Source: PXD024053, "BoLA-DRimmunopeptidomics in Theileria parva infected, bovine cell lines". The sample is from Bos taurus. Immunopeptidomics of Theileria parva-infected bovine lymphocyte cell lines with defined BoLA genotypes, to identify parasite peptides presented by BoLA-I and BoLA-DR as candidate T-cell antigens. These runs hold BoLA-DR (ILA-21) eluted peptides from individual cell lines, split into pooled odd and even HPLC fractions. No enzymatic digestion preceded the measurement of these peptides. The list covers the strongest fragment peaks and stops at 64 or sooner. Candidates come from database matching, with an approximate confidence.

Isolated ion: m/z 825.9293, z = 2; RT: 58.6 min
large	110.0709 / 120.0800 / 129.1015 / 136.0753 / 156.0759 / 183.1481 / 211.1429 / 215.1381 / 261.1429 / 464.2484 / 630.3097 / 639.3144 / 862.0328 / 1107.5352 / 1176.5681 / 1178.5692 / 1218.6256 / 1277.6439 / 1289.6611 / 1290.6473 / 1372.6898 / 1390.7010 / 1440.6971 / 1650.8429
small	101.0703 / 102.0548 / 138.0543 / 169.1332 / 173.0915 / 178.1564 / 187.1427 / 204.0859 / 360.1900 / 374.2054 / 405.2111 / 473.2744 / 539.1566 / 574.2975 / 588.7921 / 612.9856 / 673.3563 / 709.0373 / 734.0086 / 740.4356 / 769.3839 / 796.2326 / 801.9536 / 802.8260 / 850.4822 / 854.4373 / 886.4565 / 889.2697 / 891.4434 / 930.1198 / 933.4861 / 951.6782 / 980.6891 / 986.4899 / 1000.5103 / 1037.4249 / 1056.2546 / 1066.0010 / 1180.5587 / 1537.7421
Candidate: LPYVADRQGFAATLE
Assignment confidence: 99%
Elemental formula: C75H115N19O23
Monoisotopic mass: 1649.8413 Da
Bonds covered: 10 of 14
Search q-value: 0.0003
Protein's organism: Bos taurus
Stretches of unproven order: D6-G9, L14-E15
Assigned peaks:
  261.1429 y2 +LE
  1107.5352 y10
  1178.5692 y11 +A
  1277.6439 y12 +V
  639.3144 y12++
  1440.6971 y13 +Y
  1537.7421 y14 +P
  769.3839 y14++
  211.1429 b2 +LP
  374.2054 b3 +Y
  473.2744 b4 +V
  1000.5103 b9
  574.2975 b10++ +F
  1218.6256 b11 +A
  1289.6611 b12 +A
  1390.7010 b13 +T
  630.3097 y12-H2O++
  1372.6898 b13-H2O
  183.1481 a2
  1650.8429 parent
  173.0915 internal AT
  187.1427 internal TL-CO
  215.1381 internal TL
  360.1900 internal PYV
  101.0703 Imm-Q
  102.0548 Imm-E
  120.0800 Imm-F
  136.0753 Imm-Y